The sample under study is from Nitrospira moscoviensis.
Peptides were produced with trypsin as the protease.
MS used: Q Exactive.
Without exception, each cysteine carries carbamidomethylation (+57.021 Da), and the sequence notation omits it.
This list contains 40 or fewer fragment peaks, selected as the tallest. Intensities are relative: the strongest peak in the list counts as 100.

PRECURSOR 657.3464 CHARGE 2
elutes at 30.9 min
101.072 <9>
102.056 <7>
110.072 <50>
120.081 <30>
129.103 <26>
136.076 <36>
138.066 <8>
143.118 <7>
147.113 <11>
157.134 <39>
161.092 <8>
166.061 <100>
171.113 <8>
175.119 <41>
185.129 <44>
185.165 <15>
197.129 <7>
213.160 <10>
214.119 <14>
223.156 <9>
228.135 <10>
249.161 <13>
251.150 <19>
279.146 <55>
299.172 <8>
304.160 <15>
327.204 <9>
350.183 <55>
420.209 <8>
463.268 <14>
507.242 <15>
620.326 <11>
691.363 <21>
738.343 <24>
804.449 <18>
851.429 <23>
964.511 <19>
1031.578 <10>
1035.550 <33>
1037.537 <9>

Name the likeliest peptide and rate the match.
- (+27.99)-HIALISFAEER, probability 85%
- anything else, probability 15%

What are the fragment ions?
{"y1": 175.119, "y2": 304.160, "y6": 738.343, "y7": 851.429, "y8": 964.511, "y9": 1035.550, "b1": 166.061, "b2": 279.146, "b3": 350.183, "b4": 463.268, "a1": 138.066, "a2": 251.150, "int(IA-CO)": 157.134, "int(IA)": 185.129, "immonium E": 102.056, "immonium H": 110.072, "immonium F": 120.081}